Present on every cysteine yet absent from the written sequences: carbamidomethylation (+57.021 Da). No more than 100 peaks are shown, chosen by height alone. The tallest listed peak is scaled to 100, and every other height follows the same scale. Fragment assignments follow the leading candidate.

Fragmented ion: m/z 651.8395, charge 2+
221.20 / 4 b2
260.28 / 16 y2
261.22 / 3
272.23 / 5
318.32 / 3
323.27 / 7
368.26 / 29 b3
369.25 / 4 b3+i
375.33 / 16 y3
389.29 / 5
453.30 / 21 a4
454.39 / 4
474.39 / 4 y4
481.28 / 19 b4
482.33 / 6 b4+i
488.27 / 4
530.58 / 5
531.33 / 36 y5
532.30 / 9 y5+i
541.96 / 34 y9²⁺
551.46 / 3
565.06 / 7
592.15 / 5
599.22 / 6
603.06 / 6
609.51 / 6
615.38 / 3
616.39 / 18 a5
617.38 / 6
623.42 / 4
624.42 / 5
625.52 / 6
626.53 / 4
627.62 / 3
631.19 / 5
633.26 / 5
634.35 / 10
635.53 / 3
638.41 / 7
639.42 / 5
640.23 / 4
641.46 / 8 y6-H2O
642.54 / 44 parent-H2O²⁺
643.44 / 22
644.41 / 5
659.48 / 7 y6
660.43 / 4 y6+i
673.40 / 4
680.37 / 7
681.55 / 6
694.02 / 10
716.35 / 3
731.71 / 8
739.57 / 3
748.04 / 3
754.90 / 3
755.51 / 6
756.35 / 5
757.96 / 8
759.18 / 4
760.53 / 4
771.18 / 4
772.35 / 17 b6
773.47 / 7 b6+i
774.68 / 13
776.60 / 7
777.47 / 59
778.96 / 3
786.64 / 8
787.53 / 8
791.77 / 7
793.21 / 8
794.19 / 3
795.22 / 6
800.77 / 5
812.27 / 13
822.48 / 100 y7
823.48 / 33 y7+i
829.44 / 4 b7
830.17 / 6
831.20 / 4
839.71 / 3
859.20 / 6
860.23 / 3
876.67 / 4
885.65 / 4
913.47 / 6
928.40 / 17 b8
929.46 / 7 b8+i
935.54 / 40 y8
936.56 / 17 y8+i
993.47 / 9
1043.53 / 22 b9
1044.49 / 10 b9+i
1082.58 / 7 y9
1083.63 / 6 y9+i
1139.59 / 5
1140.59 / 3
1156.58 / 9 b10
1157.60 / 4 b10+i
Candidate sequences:
1. YGFLYQGVDLK - near certain
PTMs: none | Elemental formula: C63H91N13O17 | Monoisotopic mass: 1301.6656 Da | Matched intensity: 57% | Order not shown by the fragments: Y1-G2

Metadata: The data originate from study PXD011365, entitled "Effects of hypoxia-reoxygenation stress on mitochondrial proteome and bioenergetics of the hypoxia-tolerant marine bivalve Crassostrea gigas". Sample species: Magallana gigas. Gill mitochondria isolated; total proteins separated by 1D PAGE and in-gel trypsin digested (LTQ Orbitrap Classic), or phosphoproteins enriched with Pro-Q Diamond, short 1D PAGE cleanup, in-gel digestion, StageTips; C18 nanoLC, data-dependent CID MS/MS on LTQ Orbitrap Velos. Sample details: material: gill mitochondria; extract: phosphoprotein-enriched mitochondrial proteins. Proteolytic enzyme: trypsin. Expect fragment mass errors of up to 0.5 m/z.